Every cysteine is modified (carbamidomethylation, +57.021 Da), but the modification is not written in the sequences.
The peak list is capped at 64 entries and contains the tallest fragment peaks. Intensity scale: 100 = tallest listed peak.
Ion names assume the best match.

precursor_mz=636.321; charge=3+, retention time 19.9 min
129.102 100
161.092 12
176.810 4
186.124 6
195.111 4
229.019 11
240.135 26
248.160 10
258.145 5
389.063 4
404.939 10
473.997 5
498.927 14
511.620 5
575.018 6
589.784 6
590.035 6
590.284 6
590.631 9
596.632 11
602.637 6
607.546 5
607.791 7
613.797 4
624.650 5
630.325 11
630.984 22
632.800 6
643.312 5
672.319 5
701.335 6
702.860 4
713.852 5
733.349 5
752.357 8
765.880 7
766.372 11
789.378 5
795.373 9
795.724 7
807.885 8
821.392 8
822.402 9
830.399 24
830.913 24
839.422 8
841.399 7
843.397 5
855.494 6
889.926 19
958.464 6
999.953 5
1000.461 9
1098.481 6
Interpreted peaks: y2 (248.160); y14^2 (889.926); b7 (855.494); b12^2 (765.880); b13^2 (830.399); y12-H2O^2 (766.372); b13-H2O^2 (821.392); precursor-H2O^3 (630.325)
Peptide call: KTQVRELKEECEEKT
Conf.: highly likely
Next best: none
Mods: only the fixed ones
Calculated mass: 1905.9466 Da
Bonds covered: 4 of 14
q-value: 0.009
Protein: Rho-associated protein kinase 2 (ROCK2, O75116)
Residues: 877-891
Measured neutral mass: 1905.941 Da
Order not shown by the fragments: T2-L7, K8-E12, K14-T15

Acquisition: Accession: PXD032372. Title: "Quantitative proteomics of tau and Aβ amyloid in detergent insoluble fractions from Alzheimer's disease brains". Sample origin: Homo sapiens. Conditions of this sample: material: frontal cortex; clinical group: Alzheimer's disease. Peptides were generated by digestion with Lys-N. Spectra were recorded on Orbitrap Eclipse using HCD fragmentation.